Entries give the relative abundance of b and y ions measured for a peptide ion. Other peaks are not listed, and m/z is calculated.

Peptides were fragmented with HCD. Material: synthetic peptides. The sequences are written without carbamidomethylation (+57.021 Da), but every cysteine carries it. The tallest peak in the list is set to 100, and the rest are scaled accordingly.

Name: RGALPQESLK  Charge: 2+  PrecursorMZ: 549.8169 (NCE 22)
147.113 = 100 y1
260.197 = 34 y2
347.229 = 74 y3
376.706 = 24 b7^2
398.251 = 42 b4
420.222 = 30 b8^2
476.271 = 13 y4
476.764 = 10 b9^2
623.362 = 19 b6
701.383 = 20 y6
752.405 = 59 b7
839.437 = 38 b8
942.525 = 14 y9
952.521 = 92 b9

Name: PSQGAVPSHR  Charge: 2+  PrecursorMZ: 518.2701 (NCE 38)
175.119 = 36 y1
185.092 = 23 b2
312.178 = 7 y2
313.151 = 8 b3
370.172 = 5 b4
399.210 = 7 y3
441.209 = 8 b5
496.263 = 100 y4
540.278 = 3 b6
595.331 = 23 y5
637.330 = 3 b7
666.368 = 19 y6
723.390 = 79 y7
851.448 = 25 y8
938.480 = 52 y9

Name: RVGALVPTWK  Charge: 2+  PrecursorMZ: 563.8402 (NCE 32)
147.113 = 42 y1
249.163 = 1 b5^2
256.177 = 1 b2
298.698 = 3 b6^2
313.198 = 1 b3
333.192 = 54 y2
347.224 = 3 b7^2
384.235 = 2 b4
397.748 = 2 b8^2
434.240 = 7 y3
490.787 = 1 b9^2
497.319 = 20 b5
531.293 = 49 y4
596.388 = 100 b6
630.361 = 2 y5
693.441 = 2 b7
743.445 = 1 y6
794.488 = 48 b8
814.482 = 1 y7
871.504 = 1 y8
970.572 = 1 y9
980.568 = 15 b9

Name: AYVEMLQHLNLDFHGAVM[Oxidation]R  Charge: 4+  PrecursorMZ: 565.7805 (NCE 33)
175.119 = 19 y1
235.108 = 100 b2
334.176 = 12 b3
343.674 = 64 y6^2
417.208 = 55 y7^2
421.223 = 3 y3
474.721 = 6 y8^2
475.907 = 19 y12^3
492.260 = 5 y4
531.263 = 5 y9^2
549.281 = 98 y5
556.288 = 19 y14^3
588.285 = 20 y10^2
599.968 = 31 y15^3
600.298 = 30 b10^2
642.982 = 19 y16^3
644.827 = 38 y11^2
676.005 = 27 y17^3
686.340 = 24 y6
713.356 = 59 y12^2
714.353 = 20 b12^2
730.359 = 4 y18^3
777.386 = 11 y13^2
833.409 = 19 y7
833.928 = 10 y14^2
899.448 = 18 y15^2
948.436 = 12 y8
1061.520 = 5 y9
1175.563 = 17 y10